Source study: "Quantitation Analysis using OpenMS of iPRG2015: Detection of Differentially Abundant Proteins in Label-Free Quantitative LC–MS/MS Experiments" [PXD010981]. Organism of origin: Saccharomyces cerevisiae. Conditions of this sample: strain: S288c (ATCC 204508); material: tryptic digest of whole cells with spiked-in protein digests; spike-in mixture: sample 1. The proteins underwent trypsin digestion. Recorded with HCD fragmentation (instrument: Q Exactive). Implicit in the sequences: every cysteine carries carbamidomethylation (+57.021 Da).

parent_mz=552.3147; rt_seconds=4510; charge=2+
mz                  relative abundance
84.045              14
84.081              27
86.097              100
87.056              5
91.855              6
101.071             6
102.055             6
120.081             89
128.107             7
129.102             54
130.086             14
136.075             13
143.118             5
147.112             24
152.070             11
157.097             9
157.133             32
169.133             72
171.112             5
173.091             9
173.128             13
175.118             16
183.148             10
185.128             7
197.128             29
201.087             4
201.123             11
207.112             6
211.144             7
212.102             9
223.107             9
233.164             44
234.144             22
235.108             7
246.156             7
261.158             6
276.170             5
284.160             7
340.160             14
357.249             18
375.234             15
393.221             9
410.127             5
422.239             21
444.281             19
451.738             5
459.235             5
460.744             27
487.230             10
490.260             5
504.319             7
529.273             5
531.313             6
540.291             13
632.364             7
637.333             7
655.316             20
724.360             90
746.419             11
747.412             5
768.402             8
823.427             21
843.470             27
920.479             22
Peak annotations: 147.11 (y1 +K), 357.25 (y3 +PL), 504.32 (y4 +F), 746.42 (y6 +NQ), 843.47 (y7 +P), 422.24 (y7^2), 261.16 (b2 +FL), 129.10 (y1-18), 130.09 (y1-17), 233.16 (a2), 340.16 (int. PNQ), 487.23 (int. PNQF), 84.05 (Q-17 immonium), 84.08 (K-17 immonium), 86.10 (L/I immonium), 87.06 (N immonium), 101.07 (Q immonium), 120.08 (F immonium)
Ranking:
* FLPNQFPLK | 0.99
Mods: none
Monoisotopic mass: 1102.6175 Da
Mass error: -2.4 ppm
Share of listed intensity explained: 43%
Cleavages seen: 5 of 8
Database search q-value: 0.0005
Source protein: SWI/SNF chromatin-remodeling complex subunit SWI1 (SWI1, P09547)
Organism: Saccharomyces cerevisiae
Precursor neutral mass: 1102.615 Da